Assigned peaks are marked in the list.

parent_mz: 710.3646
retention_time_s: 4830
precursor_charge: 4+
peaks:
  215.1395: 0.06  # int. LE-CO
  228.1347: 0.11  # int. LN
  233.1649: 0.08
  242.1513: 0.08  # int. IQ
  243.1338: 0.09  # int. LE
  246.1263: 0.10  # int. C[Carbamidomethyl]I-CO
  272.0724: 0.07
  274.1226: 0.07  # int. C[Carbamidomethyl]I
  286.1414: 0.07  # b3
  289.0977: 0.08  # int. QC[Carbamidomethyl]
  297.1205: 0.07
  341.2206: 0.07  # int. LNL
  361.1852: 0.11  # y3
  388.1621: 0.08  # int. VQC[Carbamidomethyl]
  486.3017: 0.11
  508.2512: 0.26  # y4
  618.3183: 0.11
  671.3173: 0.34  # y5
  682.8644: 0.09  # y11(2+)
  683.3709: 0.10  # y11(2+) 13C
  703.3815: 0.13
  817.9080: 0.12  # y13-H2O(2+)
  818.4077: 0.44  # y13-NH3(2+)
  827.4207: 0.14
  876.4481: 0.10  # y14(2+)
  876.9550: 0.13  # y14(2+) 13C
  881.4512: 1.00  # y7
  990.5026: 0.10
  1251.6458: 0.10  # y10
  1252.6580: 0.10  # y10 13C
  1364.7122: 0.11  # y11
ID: GDLENAFLNLVQC[Carbamidomethyl]IQNKPLYFADR, 90%
Modified residues: carbamidomethylation on C13; Elemental formula: C127H196N34O38S; Monoisotopic mass: 2837.4170 Da; Precursor mass error: +4.3 ppm; Explained intensity: 82%; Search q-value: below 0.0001; Protein: Annexin A2 (Anxa2, P07356); Protein positions: 250-273

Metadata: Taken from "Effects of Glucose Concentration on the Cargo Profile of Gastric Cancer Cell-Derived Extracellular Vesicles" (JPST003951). Sample from Mus musculus. enzyme=trypsin. Instrument of acquisition: Q Exactive.